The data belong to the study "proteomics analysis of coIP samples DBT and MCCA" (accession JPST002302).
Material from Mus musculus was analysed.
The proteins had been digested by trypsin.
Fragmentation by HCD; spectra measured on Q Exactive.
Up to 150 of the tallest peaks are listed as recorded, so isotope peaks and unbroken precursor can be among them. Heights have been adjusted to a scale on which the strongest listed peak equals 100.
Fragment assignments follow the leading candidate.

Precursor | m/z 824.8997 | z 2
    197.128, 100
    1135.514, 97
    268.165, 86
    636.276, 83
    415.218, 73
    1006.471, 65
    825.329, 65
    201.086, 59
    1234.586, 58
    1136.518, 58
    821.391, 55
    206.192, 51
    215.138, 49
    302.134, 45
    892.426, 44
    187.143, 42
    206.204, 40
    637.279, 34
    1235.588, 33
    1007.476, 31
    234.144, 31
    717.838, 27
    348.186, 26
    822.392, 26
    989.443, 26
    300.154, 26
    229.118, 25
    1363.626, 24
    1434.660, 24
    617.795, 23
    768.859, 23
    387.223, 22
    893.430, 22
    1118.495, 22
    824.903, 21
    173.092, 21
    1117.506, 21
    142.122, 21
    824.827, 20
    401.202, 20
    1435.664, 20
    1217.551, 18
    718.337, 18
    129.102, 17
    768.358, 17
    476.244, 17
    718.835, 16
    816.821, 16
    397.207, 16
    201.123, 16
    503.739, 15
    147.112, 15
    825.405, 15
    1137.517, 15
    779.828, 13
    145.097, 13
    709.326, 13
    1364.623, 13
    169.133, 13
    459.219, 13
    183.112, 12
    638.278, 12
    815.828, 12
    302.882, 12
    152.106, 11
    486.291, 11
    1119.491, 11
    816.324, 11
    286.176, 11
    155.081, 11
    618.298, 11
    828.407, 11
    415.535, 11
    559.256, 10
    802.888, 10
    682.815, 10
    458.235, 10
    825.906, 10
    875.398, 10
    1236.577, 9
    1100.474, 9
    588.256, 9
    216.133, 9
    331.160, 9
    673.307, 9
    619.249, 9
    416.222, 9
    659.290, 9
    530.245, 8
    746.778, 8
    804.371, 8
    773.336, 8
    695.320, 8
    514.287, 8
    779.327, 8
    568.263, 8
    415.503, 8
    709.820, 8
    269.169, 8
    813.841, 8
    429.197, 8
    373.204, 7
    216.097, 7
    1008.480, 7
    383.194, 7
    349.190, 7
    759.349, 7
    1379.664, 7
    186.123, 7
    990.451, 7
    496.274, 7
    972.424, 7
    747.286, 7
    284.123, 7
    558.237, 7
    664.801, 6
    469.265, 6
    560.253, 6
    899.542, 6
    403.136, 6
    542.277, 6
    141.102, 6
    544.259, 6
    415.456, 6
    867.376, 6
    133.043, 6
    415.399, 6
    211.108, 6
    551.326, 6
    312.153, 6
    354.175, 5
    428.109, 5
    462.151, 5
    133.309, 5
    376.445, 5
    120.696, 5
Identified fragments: 147.11 [y(1)]; 234.14 [y(2)]; 348.19 [y(3)]; 476.24 [y(4)]; 636.28 [y(5)]; 821.39 [y(6)]; 892.43 [y(7)]; 1006.47 [y(8)]; 503.74 [y(8)++]; 1135.51 [y(9)]; 568.26 [y(9)++]; 1234.59 [y(10)]; 617.80 [y(10)++]; 1363.63 [y(11)]; 1434.66 [y(12)]; 717.84 [y(12)++]; 768.36 [y(13)++]; 215.14 [b(2)]; 286.18 [b(3)]; 415.22 [b(4)]; 514.29 [b(5)]; 828.41 [b(8)]; 129.10 [y(1)-H2O]; 216.13 [y(2)-H2O]; 331.16 [y(3)-NH3]; 458.24 [y(4)-H2O]; 459.22 [y(4)-NH3]; 619.25 [y(5)-NH3]; 804.37 [y(6)-NH3]; 875.40 [y(7)-NH3]; 989.44 [y(8)-NH3]; 1117.51 [y(9)-H2O]; 1118.50 [y(9)-NH3]; 559.26 [y(9)-H2O++]; 1217.55 [y(10)-NH3]; 673.31 [y(11)-H2O++]; 709.33 [y(12)-NH3++]; 759.35 [y(13)-H2O++]; 197.13 [b(2)-H2O]; 268.17 [b(3)-H2O]; 397.21 [b(4)-H2O]; 496.27 [b(5)-H2O]; 187.14 [a(2)]; 387.22 [a(4)]; 486.29 [a(5)]; 824.90 [parent++]; 145.10 [int(TA-CO)]; 155.08 [int(TA-H2O)]; 173.09 [int(TA)]; 201.09 [int(AE)]; 201.12 [int(EV-CO)]; 211.11 [int(EV-H2O)]; 229.12 [int(EV)]; 284.12 [int(TAE-H2O)]; 300.15 [int(AEV)]; 302.13 [int(TAE)]; 401.20 [int(TAEV)]; 403.14 [int(C(+57.02)QN)]; 429.20 [int(AEVE)]; 588.26 [int(K(+57.02)C(+57.02)QN)]; 133.04 [Imm-C(cam)]; 269.17 [b(3)-H2O isotope]; 349.19 [y(3) isotope]; 618.30 [y(10)++ isotope]; 637.28 [y(5) isotope]; 638.28 [y(5) 2nd isotope]; 718.34 [y(12)++ isotope]; 718.84 [y(12)++ 2nd isotope]; 768.86 [y(13)++ isotope]; 822.39 [y(6) isotope]; 825.41 [parent++ isotope]; 825.91 [parent++ 2nd isotope]; 893.43 [y(7) isotope]; 990.45 [y(8)-NH3 isotope]; 1007.48 [y(8) isotope]; 1008.48 [y(8) 2nd isotope]; 1119.49 [y(9)-NH3 isotope]; 1136.52 [y(9) isotope]; 1137.52 [y(9) 2nd isotope]; 1235.59 [y(10) isotope]; 1364.62 [y(11) isotope]; 1435.66 [y(12) isotope]
Best hit: LTAEVENAK(+57.02)C(+57.02)QNSK, probability 0.90
Modifications: carbamidomethylation on K9 and carbamidomethylation on C10
Theoretical neutral mass: 1647.7886 Da
Backbone bonds with an ion: 13 of 13
Precursor neutral mass: 1647.785 Da
Residues whose order the peaks leave open: none